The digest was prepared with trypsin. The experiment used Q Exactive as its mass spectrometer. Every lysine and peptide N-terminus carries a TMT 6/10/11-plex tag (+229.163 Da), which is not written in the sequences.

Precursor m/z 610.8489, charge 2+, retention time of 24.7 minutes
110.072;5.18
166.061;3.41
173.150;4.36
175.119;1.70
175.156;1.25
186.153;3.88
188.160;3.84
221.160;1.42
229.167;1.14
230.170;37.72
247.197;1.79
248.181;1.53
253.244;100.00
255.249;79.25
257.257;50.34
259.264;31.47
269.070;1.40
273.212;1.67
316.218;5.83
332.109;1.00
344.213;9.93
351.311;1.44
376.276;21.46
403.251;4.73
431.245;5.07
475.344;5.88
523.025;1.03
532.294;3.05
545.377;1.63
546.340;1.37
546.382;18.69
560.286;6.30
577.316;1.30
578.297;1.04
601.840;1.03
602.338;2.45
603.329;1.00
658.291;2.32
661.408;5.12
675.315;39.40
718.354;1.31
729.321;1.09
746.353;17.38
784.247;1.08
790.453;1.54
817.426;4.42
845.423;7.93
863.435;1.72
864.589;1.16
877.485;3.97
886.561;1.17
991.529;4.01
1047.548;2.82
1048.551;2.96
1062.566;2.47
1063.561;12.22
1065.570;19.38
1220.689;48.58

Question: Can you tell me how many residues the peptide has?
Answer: 7 amino acid residues.

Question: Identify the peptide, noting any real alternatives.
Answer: NSEDAVK
Match confidence: confident

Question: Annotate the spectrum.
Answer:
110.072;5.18 unknown
166.061;3.41 unknown
173.150;4.36 unknown
175.119;1.70 unknown
175.156;1.25 unknown
186.153;3.88 unknown
188.160;3.84 unknown
221.160;1.42 unknown
229.167;1.14 unknown
230.170;37.72 cleaved tag
247.197;1.79 unknown
248.181;1.53 unknown
253.244;100.00 unknown
255.249;79.25 unknown
257.257;50.34 unknown
259.264;31.47 unknown
269.070;1.40 unknown
273.212;1.67 unknown
316.218;5.83 a1
332.109;1.00 SED internal
344.213;9.93 b1
351.311;1.44 unknown
376.276;21.46 y1
403.251;4.73 a2
431.245;5.07 b2
475.344;5.88 y2
523.025;1.03 unknown
532.294;3.05 a3
545.377;1.63 unknown
546.340;1.37 unknown
546.382;18.69 y3
560.286;6.30 b3
577.316;1.30 unknown
578.297;1.04 unknown
601.840;1.03 parent-H2O²⁺
602.338;2.45 parent-NH3²⁺
603.329;1.00 unknown
658.291;2.32 b4-NH3
661.408;5.12 y4
675.315;39.40 b4
718.354;1.31 a5
729.321;1.09 b5-NH3
746.353;17.38 b5
784.247;1.08 unknown
790.453;1.54 y5
817.426;4.42 a6
845.423;7.93 b6
863.435;1.72 unknown
864.589;1.16 unknown
877.485;3.97 y6
886.561;1.17 unknown
991.529;4.01 unknown
1047.548;2.82 unknown
1048.551;2.96 unknown
1062.566;2.47 unknown
1063.561;12.22 unknown
1065.570;19.38 unknown
1220.689;48.58 parent

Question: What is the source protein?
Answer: phosphoglucomutase (alpha-D-glucose-1,6-bisphosphate-dependent) (KIW84_064953, A0A9D5A9R0, Pisum sativum), residues 586 to 592.